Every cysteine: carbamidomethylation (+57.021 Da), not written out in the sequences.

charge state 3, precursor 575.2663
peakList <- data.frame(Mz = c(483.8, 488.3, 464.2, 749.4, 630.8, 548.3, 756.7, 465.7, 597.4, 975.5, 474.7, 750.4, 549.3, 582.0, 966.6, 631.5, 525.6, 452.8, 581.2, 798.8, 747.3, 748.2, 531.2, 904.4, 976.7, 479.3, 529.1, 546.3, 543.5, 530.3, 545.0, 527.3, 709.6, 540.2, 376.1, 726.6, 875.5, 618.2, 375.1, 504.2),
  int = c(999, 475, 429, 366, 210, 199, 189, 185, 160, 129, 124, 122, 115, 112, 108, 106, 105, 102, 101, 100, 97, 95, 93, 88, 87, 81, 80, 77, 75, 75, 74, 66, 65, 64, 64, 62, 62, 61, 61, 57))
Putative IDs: {"IVSDGNGM[Oxidation]NAWVAW[Dioxidation]R": "low"}
Fragment annotation: 376.1 y2-NH3+, 452.8 b9++, 464.2 y3+, 479.3 b10-H2O++, 488.3 b10++, 546.3 y4-NH3+, 581.2 b11++, 630.8 b12++, 749.4 y5+, 750.4 y5+ isotope, 756.7 y13++, 904.4 b9+, 975.5 b10+

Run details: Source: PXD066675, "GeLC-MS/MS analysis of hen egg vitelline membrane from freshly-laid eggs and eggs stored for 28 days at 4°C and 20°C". Taxonomy: Gallus gallus. The study asks how the proteome of the hen egg vitelline membrane changes during 28 days of egg storage at 4 °C and at 20 °C. Membranes from freshly laid eggs and from stored eggs were pooled (six pools of four eggs per condition) and analysed by label-free GeLC-MS/MS in technical triplicate. Sample conditions: strain: Lohmann Tradition laying hens; material: egg vitelline membrane; time: 28 days storage; treatment: storage at 4 °C. The peptides come from proteins digested with trypsin. MS instrument: LTQ Orbitrap Velos. Fragment m/z values are accurate only to about 0.5.